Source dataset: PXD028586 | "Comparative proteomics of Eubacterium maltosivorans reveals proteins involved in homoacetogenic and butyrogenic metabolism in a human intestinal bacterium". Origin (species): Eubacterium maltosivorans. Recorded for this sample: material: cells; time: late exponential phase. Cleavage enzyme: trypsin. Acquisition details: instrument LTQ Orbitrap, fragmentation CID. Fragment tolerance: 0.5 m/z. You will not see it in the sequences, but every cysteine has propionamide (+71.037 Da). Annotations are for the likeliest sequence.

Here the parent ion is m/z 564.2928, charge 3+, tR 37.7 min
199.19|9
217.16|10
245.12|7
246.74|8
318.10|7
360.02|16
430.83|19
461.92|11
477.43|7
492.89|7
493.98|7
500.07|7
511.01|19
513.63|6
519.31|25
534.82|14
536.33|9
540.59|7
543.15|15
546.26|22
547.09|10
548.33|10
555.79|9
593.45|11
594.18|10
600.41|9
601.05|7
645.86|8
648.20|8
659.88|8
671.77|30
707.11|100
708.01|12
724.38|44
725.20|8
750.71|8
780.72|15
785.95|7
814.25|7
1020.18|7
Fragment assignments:
511.01	b10²⁺
546.26	b11²⁺
593.45	y12²⁺
600.41	y6
671.77	y14²⁺
707.11	y15²⁺
780.72	y16²⁺
What it could be:
  MM(ox)AGVDRSGVAAIPTAK - 70%
  M(ox)MAGVDRSGVAAIPTAK - 20%
The site of the modification is ambiguous.